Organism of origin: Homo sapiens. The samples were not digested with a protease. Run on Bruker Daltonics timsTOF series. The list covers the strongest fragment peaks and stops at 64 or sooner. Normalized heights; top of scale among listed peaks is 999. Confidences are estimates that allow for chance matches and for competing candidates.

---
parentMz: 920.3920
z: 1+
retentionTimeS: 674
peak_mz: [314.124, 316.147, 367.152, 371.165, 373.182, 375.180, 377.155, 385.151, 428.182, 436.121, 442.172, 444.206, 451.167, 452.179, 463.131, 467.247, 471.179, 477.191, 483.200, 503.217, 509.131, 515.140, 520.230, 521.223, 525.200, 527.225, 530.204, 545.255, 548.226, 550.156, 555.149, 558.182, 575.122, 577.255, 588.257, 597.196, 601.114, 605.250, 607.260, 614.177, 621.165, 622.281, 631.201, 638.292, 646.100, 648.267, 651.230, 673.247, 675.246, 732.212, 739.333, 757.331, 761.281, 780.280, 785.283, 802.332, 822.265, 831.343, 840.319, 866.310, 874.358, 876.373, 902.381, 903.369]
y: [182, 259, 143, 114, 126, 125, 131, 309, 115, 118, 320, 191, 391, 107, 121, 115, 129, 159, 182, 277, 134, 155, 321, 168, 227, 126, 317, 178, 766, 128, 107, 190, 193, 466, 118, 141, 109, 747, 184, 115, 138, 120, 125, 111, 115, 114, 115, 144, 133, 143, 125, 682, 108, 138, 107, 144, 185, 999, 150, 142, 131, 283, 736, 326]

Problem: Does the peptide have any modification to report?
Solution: Modifications to report: none.

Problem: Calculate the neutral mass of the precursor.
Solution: Evaluating 1 × (m/z − 1.00728) gives 919.385 Da.

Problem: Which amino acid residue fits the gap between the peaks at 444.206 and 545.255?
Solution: Here the gap is 101.049, a match for threonine (T) with its residue mass of 101.048.

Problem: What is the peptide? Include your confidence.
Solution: YPDTAGPEA, very strong, 99%

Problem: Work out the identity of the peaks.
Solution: 316.147 (y3) | 444.206 (y5) | 545.255 (y6) | 757.331 (y8) | 477.191 (b4) | 548.226 (b5) | 605.250 (b6) | 831.343 (b8) | 739.333 (y8-18) | 520.230 (a5) | 577.255 (a6) | 902.381 (parent-18) | 903.369 (parent-17)

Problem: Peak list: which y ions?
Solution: y3, y5, y6 and y8.

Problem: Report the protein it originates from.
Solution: Coronin-1C (CORO1C, Q9ULV4), residues 362 to 370; number of other genes with the same peptide: 1.

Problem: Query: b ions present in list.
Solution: b4, b5, b6 and b8.

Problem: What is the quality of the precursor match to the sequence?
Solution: Taking 920.3996 as the calculated m/z, the error equals -8.3 ppm.